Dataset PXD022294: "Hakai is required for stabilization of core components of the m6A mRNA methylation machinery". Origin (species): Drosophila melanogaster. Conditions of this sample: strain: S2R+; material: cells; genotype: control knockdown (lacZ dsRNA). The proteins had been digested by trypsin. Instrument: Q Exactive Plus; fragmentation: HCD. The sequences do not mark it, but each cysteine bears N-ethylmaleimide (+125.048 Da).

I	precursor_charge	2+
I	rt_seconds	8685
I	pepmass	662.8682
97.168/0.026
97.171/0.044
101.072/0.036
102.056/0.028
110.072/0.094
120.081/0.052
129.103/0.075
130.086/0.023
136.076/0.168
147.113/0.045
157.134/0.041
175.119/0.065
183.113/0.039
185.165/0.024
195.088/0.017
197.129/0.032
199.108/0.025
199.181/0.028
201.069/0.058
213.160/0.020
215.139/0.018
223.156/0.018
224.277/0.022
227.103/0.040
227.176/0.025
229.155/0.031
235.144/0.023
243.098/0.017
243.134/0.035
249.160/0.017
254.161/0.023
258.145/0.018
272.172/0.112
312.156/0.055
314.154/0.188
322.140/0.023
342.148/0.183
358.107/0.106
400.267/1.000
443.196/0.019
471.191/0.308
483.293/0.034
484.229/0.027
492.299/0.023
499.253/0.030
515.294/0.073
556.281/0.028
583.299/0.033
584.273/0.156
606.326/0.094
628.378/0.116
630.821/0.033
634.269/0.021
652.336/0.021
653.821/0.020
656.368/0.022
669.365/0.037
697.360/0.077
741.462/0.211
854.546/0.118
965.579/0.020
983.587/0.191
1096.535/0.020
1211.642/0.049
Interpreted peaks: y1 +K (147.11) | y3 +PR (400.27) | y4 +D (515.29) | y5 +I (628.38) | y6 +L (741.46) | y7 +L (854.55) | y8 +E (983.59) | y8++ (492.30) | y9 +C (1211.64) | y9++ (606.33) | b2 +LC (342.15) | b3 +E (471.19) | b4 +L (584.27) | b5 +L (697.36) | y1-H2O (129.10) | y1-NH3 (130.09) | y8-H2O (965.58) | y8-H2O++ (483.29) | a2 (314.15) | a3 (443.20) | a4 (556.28) | a5 (669.37) | int. LL-CO (199.18) | int. EL-CO (215.14) | int. LL (227.18) | int. EL (243.13) | int. PR (254.16) | int. CE (358.11) | imm(E) (102.06)
Proposed peptide: LCELLIDPRK
Estimated probability: 99%
Elemental formula: C59H101N15O17S | Error: -0.2 ppm | Intensity explained: 71% | Bond coverage: 8 of 9 | From protein: Serine/threonine-protein phosphatase 4 regulatory subunit 2 (PPP4R2r, Q9W2U4) | Precursor neutral mass: 1323.722 Da | Order not fixed by the main ion series: P8-R9